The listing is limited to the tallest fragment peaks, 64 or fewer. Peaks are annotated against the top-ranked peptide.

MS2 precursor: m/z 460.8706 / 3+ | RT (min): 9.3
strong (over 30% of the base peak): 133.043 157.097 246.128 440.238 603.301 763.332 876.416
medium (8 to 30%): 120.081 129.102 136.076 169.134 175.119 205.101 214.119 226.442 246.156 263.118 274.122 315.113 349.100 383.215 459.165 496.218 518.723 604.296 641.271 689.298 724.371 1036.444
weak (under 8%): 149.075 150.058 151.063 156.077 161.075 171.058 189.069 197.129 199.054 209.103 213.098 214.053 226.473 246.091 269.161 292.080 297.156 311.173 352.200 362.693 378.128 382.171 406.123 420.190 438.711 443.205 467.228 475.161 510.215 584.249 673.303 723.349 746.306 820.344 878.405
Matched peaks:
129.10	a2
133.04	C(cam) immonium
136.08	Y immonium
157.10	b2
161.08	internal GM-CO
175.12	y1
189.07	internal GM
209.10	internal HA
214.12	b3
246.09	internal GGM
246.13	internal C[+57.0215]I-CO
246.16	y2
274.12	internal C[+57.0215]I
292.08	internal MC[+57.0215]
349.10	internal GMC[+57.0215]
382.17	y6++
383.22	y3
406.12	internal GGMC[+57.0215]
438.71	y7++
440.24	y4
510.22	y8-NH3++
518.72	y8++
584.25	y9++
603.30	y5
641.27	y11++
746.31	y6-NH3
763.33	y6
876.42	y7
1036.44	y8
Possible peptides:
1) VGGMC[+57.0215]IC[+57.0215]YGHAR	almost certain, 99%
PTMs: carbamidomethylation on C5 and carbamidomethylation on C7 | Theoretical neutral mass: 1379.5897 Da | Precursor mass error: +0.2 ppm | Matched intensity: 68% | Backbone bonds with an ion: 11 of 11 | Protein match: Laminin subunit alpha-2 (LAMA2, P24043) | Protein positions: 283-294 | Measured neutral mass: 1379.590 Da | Order taken from the database: none

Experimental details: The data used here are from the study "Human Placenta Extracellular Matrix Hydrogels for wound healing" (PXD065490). Species sampled: Homo sapiens. The sample: material: decellularized placental extracellular matrix. Proteolytic enzyme: trypsin. For these measurements the instrument was Orbitrap Exploris 480.